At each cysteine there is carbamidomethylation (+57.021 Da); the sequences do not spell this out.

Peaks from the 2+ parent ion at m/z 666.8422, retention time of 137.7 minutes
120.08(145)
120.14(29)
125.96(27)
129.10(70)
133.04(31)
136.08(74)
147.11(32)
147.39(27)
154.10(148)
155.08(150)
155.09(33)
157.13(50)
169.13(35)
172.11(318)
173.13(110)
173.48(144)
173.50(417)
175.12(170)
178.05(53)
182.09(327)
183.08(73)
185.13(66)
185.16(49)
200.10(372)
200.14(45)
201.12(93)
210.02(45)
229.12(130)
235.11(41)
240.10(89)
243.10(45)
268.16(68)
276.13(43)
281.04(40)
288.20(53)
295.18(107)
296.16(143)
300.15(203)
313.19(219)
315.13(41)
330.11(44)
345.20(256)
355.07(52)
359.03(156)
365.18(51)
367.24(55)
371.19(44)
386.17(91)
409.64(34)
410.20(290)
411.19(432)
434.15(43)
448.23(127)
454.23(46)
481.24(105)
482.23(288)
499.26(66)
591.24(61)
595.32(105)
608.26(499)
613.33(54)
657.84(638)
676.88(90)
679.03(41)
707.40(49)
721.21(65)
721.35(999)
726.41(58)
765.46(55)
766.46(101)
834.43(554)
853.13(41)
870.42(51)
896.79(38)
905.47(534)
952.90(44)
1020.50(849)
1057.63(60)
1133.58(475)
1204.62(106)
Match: QAIDAILCCLR
Certainty: 99%
Modified residues: only the fixed ones; Monoisotopic mass: 1331.6690 Da; Precursor mass error: +0.7 ppm; Bond coverage: 10 of 10; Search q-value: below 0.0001; Species: Mus musculus; Measured neutral mass: 1331.670 Da
Ion assignments: Imm-C(cam) at 133.04, int. AI-CO at 157.13, a2 at 172.11, y1 at 175.12, b2-H2O at 182.09, b2-NH3 at 183.08, int. AI at 185.13, b2 at 200.10, int. ID-CO at 201.12, int. ID at 229.12, y2 at 288.20, b3-H2O at 295.18, b3-NH3 at 296.16, int. AID at 300.15, b3 at 313.19, int. AIDA at 371.19, b4-H2O at 410.20, b4-NH3 at 411.19, y3 at 448.23, b5-H2O at 481.24, b5-NH3 at 482.23, b5 at 499.26, y4-NH3 at 591.24, b6-NH3 at 595.32, y4 at 608.26, prec-H2O 2+ at 657.84, b7-H2O at 707.40, y5 at 721.35, y6 at 834.43, y7 at 905.47, y8 at 1020.50, y9 at 1133.58, y10 at 1204.62

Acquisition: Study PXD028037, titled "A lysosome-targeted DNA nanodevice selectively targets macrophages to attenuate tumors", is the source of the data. The sample under study is from Mus musculus. Cells lysed in 4% sodium deoxycholate, reduced with DTT, alkylated with iodoacetamide, trypsin digested overnight, SDC removed by TFA precipitation, desalted on Oasis HLB µElution plate; LC-MS/MS on Orbitrap Fusion Lumos. Digestion enzyme: trypsin. Fragment spectra were generated by HCD and measured on Orbitrap Fusion Lumos.